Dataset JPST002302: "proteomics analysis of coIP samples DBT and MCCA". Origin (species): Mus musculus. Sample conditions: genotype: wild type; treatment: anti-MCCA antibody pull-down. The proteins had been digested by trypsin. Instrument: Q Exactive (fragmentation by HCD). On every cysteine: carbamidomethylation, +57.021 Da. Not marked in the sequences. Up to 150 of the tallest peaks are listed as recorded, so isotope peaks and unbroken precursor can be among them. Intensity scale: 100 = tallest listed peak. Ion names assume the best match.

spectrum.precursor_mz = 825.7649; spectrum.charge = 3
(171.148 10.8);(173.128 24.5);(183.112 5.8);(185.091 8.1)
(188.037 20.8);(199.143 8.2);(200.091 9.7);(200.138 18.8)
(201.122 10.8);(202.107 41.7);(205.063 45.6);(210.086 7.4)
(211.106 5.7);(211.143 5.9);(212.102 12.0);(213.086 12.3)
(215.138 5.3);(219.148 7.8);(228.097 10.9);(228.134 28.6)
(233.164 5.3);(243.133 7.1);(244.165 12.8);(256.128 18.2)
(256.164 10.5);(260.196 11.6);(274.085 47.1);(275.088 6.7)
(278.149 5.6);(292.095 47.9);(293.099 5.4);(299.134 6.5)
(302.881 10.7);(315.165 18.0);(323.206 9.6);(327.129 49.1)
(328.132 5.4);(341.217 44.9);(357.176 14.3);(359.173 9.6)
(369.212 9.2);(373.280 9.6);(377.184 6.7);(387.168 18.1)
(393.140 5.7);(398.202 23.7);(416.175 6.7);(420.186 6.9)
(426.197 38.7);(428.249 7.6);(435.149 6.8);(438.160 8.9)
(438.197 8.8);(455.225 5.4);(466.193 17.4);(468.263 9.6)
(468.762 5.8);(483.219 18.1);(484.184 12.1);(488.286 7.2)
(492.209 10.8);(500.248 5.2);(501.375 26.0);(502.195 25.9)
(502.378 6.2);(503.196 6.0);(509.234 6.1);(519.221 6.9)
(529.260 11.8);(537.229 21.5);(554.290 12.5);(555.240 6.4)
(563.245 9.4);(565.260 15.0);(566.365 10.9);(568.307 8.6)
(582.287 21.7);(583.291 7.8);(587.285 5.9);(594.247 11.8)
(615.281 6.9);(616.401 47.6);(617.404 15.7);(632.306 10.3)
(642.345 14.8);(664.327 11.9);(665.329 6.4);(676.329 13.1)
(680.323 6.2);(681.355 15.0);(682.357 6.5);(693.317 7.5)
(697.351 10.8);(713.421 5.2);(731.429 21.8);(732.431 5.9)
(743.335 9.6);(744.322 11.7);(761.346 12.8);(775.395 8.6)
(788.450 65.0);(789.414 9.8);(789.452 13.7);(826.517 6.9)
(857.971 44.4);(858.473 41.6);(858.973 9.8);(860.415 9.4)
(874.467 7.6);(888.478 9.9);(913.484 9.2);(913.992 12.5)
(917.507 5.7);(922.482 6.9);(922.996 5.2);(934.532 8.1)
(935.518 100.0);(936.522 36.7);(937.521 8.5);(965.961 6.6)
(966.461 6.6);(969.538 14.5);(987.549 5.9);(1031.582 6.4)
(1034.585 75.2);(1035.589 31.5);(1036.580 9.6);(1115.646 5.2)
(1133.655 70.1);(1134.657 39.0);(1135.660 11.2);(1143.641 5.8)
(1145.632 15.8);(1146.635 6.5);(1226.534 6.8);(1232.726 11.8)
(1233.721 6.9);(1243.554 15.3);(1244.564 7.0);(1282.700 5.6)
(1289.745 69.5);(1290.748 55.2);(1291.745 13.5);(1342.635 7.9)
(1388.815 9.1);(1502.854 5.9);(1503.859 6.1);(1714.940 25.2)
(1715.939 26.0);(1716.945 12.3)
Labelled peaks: y2 +IK at 260.196, y3 +L at 373.280, y4 +K at 501.375, y5 +D at 616.401, y6 +N(+0.98) at 731.429, y7 +G at 788.450, y8 +F at 935.518, y8++ at 468.263, y9 +V at 1034.585, y10 +V at 1133.655, y11 +V at 1232.726, y12 +G at 1289.745, y13 +V at 1388.815, y14 +N at 1502.854, y16 +PD at 1714.940, y16++ at 857.971, b2 +GM(+15.99) at 205.063, b3 +S at 292.095, b5 +LN at 519.221, b6 +L at 632.306, b7 +E at 761.346, b12 at 1243.554, b13 +V at 1342.635, y6-H2O at 713.421, y8-H2O at 917.507, y10-H2O at 1115.646, y17-H2O++ at 913.484, b3-CH4SO at 228.097, b3-H2O at 274.085, b4-H2O at 387.168, b5-CH4SO at 455.225, b5-NH3 at 502.195, b6-CH4SO at 568.307, b6-NH3 at 615.281, b7-CH4SO at 697.351, b7-H2O at 743.335, b7-NH3 at 744.322, b12-NH3 at 1226.534, internal VV-CO at 171.148, internal SL-CO at 173.128, internal SL-H2O at 183.112, internal PD-CO at 185.091, internal VV at 199.143, internal LN-CO at 200.138, internal SL at 201.122, internal PD at 213.086, internal LE-CO at 215.138, internal LN at 228.134, internal LE at 243.133, internal VGV at 256.164, internal SLN at 315.165, internal PDN at 327.129, internal LNL at 341.217, internal NLE at 357.176, internal GN(+0.98)DK at 416.175, internal PDNV at 426.197, internal SLNL at 428.249, internal FGN(+0.98)D at 435.149, internal PDNVG at 483.219, internal PDNVGV at 582.287, b3-H2O isotope at 275.088, b3 isotope at 293.099, internal PDN isotope at 328.132, y8++ isotope at 468.762, y4 isotope at 502.378, b5-NH3 isotope at 503.196, internal PDNVGV isotope at 583.291, y5 isotope at 617.404, y6 isotope at 732.431, y7 isotope at 789.452, y16++ isotope at 858.473, y16++ 2nd isotope at 858.973, y17-H2O++ isotope at 913.992, y8 isotope at 936.522, y8 2nd isotope at 937.521, y9 isotope at 1035.589, y10 isotope at 1134.657, y10 2nd isotope at 1135.660, y11 isotope at 1233.721, b12 isotope at 1244.564, y12 isotope at 1290.748, y12 2nd isotope at 1291.745, y14 isotope at 1503.859, y16 isotope at 1715.939, y16 2nd isotope at 1716.945
First choice: GM(+15.99)SLNLEPDNVGVVVFGN(+0.98)DKLIK
Confidence: near certain, 99%
Elemental formula: C109H179N27O36S
Precursor mass error: +0.1 ppm
Bonds covered: 18 of 22
Protein: ATP synthase F(1) complex subunit alpha, mitochondrial (Atp5f1a, Q03265)
Protein positions: 104-126
Taxon: Mus musculus
Neutral mass: 2474.273 Da